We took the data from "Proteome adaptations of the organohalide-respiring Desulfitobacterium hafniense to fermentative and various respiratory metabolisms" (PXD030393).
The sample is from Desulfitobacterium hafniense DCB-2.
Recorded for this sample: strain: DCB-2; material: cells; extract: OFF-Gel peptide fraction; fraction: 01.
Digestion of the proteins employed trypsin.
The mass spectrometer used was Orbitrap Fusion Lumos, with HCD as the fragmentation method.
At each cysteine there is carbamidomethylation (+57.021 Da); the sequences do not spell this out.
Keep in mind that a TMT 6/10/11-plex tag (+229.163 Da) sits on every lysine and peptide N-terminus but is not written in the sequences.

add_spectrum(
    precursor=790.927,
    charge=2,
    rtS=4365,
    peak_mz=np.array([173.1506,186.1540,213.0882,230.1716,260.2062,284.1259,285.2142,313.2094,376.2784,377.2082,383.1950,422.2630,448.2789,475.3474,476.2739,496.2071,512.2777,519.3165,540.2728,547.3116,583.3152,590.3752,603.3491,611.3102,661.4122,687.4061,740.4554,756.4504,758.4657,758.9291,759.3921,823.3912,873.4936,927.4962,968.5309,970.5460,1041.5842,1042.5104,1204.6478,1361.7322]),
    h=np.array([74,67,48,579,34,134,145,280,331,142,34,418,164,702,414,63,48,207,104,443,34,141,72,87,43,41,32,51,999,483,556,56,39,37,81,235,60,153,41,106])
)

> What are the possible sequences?
M[Oxidation]YAPDPADVK (confident)

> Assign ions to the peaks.
* 230.17 = tag ion
* 284.13 = int APD
* 376.28 = y1
* 377.21 = b1
* 383.20 = int PADV
* 475.35 = y2
* 476.27 = b2-CH4SO
* 496.21 = int PDPAD
* 512.28 = a2
* 540.27 = b2
* 547.31 = b3-CH4SO
* 583.32 = a3
* 590.38 = y3
* 611.31 = b3
* 661.41 = y4
* 740.46 = y5-H2O
* 758.47 = y5
* 758.93 = precursor-CH4SO(2+)
* 759.39 = b5-CH4SO
* 823.39 = b5
* 873.49 = y6
* 970.55 = y7
* 1041.58 = y8
* 1042.51 = b8-CH4SO
* 1204.65 = y9